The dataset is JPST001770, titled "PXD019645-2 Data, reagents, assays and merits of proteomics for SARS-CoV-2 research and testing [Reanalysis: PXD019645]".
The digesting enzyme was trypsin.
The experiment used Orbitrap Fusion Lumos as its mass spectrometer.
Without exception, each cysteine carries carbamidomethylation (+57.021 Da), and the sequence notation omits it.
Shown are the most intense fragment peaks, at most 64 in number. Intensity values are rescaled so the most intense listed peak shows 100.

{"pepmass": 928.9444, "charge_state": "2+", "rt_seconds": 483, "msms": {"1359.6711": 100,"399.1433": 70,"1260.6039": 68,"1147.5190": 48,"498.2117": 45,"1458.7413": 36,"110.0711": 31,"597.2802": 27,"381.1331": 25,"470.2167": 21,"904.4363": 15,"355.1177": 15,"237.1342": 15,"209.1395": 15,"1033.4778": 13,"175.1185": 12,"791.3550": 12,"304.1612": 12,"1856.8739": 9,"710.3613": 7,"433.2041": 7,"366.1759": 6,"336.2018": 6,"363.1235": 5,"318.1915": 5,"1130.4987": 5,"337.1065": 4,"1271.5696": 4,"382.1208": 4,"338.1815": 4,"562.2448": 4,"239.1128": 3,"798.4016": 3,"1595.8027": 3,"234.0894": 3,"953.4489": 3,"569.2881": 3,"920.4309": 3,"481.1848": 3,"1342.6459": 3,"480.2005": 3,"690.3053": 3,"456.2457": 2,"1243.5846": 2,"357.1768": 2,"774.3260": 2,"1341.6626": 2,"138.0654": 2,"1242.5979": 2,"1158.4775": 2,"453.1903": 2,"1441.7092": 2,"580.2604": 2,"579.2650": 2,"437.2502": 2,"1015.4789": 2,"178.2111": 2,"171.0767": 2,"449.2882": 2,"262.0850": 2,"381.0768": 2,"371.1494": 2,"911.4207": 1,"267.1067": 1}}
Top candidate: CTHVVINEITQEEER [confident]
Mods: only the fixed ones; Molecular formula: C76H125N23O29S; Theoretical neutral mass: 1855.8734 Da; Mass error: +0.4 ppm; Stretches of unproven order: C1-T2
What each peak is:
m/z 110.0711: imm. H
m/z 175.1185: y1
m/z 209.1395: internal-HV-CO
m/z 234.0894: a2
m/z 237.1342: internal-HV
m/z 239.1128: internal-TH
m/z 262.0850: b2
m/z 304.1612: y2
m/z 336.2018: internal-HVV
m/z 338.1815: internal-THV
m/z 357.1768: internal-INE
m/z 371.1494: a3
m/z 381.1331: b3-H2O
m/z 399.1433: b3
m/z 433.2041: y3
m/z 437.2502: internal-THVV
m/z 449.2882: internal-HVVI
m/z 456.2457: internal-VINE
m/z 470.2167: a4
m/z 480.2005: b4-H2O
m/z 498.2117: b4
m/z 562.2448: y4
m/z 569.2881: a5
m/z 579.2650: b5-H2O
m/z 597.2802: b5
m/z 690.3053: y5
m/z 710.3613: b6
m/z 774.3260: y6-NH3
m/z 791.3550: y6
m/z 798.4016: y13(2+)
m/z 904.4363: y7
m/z 920.4309: precursor-NH3(2+)
m/z 953.4489: b8
m/z 1033.4778: y8
m/z 1130.4987: y9-NH3
m/z 1147.5190: y9
m/z 1242.5979: y10-H2O
m/z 1243.5846: y10-NH3
m/z 1260.6039: y10
m/z 1341.6626: y11-H2O
m/z 1342.6459: y11-NH3
m/z 1359.6711: y11
m/z 1441.7092: y12-NH3
m/z 1458.7413: y12
m/z 1595.8027: y13
m/z 1856.8739: precursor